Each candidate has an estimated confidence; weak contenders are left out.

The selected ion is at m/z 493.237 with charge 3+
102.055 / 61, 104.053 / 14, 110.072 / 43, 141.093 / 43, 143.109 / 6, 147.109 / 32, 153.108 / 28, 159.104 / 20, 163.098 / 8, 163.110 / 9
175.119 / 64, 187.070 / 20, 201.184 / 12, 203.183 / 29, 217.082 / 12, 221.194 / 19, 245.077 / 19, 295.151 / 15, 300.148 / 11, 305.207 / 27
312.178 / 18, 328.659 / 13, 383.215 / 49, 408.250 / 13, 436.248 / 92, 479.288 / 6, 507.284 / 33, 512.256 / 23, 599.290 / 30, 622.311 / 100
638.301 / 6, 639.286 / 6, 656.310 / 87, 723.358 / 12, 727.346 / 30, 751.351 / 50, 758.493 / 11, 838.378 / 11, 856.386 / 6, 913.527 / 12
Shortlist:
- (itraq8)-MADEAGSEAHR: 0.99
Modifications: an iTRAQ 8-plex tag on the N-terminus
Formula: C52[13C]7H96N19[15N]O22S
Calculated monoisotopic mass: 1476.6934 Da
Bond coverage: 10 of 10
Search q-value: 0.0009
Precursor neutral mass: 1476.689 Da
Order not fixed by the main ion series: none
Peak identities: b3+ (622.311), b1+ (436.248), y6+ (656.310), y1+ (175.119), imm E (102.055), b4+ (751.351), y3+ (383.215), imm H (110.072), b2+ (507.284), y7+ (727.346), y5+ (599.290), y4+ (512.256), internal AD (187.070), internal DE (245.077), y2+ (312.178), y2-NH3+ (295.151), imm M (104.053), y6++ (328.659), internal SE (217.082), y5++ (300.148), y8-H2O+ (838.378), y6-H2O+ (638.301), a2+ (479.288), y6-NH3+ (639.286), y8+ (856.386)

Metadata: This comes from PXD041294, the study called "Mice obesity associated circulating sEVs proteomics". Protease for the digest: trypsin. These spectra were measured on Q Exactive.